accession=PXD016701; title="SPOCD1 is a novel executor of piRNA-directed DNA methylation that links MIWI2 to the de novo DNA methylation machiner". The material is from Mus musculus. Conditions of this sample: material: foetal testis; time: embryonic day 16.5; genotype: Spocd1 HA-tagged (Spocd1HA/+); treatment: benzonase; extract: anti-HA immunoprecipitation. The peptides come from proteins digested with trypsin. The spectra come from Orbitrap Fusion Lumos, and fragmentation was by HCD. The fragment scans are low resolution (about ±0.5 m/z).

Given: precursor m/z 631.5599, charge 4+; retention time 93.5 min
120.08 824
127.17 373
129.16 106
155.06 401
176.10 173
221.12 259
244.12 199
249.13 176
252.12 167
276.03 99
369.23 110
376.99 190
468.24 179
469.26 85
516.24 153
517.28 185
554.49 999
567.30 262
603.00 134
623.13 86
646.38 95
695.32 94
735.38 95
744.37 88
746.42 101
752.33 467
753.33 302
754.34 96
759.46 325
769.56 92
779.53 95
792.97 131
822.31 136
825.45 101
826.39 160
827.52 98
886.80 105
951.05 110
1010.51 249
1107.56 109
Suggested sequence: FTC[+57.0215]DVETLKQSIDSFGQVSHPK (confidence 0.99)
Elemental formula: C110H171N29O37S | Theoretical neutral mass: 2522.2111 Da | Intensity explained: 45% | Backbone bonds with an ion: 8 of 21 | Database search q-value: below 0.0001 | Stretches of unproven order: F1-T2, C3-V5, E6-L8, K9-D13, S14-G16, S19-H20, P21-K22
Peaks accounted for: imm(F) = 120.08 | y1-H2O+ = 129.16 | a2+ = 221.12 | y2+ = 244.12 | b2+ = 249.13 | y4+ = 468.24 | y5+ = 567.30 | b5+ = 623.13 | b11-H2O++ = 646.38 | y6+ = 695.32 | y7-NH3+ = 735.38 | y7+ or b6+ = 752.33 | y20+++ = 759.46 | b13++ = 769.56 | y14++ = 779.53 | y21+++ or b21+++ = 792.97 | y16++ or b15++ = 886.80 | y17++ = 951.05